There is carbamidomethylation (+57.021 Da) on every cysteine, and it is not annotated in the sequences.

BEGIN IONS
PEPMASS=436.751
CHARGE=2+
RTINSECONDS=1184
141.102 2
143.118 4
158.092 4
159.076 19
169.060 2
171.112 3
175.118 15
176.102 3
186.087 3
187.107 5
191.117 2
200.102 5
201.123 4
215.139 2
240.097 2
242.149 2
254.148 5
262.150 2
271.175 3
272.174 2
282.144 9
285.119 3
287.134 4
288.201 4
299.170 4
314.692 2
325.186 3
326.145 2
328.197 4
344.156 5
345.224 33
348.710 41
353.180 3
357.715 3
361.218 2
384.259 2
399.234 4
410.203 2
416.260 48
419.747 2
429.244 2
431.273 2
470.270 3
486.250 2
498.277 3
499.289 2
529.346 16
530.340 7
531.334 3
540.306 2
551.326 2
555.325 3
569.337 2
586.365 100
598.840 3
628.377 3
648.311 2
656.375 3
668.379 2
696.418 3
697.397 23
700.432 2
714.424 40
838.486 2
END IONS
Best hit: SAQGLAGLR 0.99
Elemental formula: C36H65N13O12 | Calculated mass: 871.4876 Da | Share of listed intensity explained: 71% | Protein: Ubiquitin carboxyl-terminal hydrolase 2 (USP2, O75604) | Taxon: Homo sapiens | Observed mass: 871.487 Da
Explained peaks:
| m/z | ion |
|---|---|
| 586.365 | y6 |
| 416.260 | y4 |
| 714.424 | y7 |
| 345.224 | y3 |
| 697.397 | y7-NH3 |
| 159.076 | b2 |
| 529.346 | y5 |
| 175.118 | y1 |
| 200.102 | internal AQ |
| 344.156 | b4 |
| 399.234 | y4-NH3 |
| 299.170 | internal QGL |
| 158.092 | y1-NH3 |
| 328.197 | y3-NH3 |
| 287.134 | b3 |
| 143.118 | internal GL-CO |
| 288.201 | y2 |
| 357.715 | y7^2+ |
| 171.112 | internal GL |
| 186.087 | internal QG |
| 271.175 | y2-NH3 |
| 326.145 | b4-H2O |
| 569.337 | y6-NH3 |
| 242.149 | internal GLA |

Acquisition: The specimen is from Homo sapiens. The enzyme used for digestion was trypsin. Dissociation method: HCD.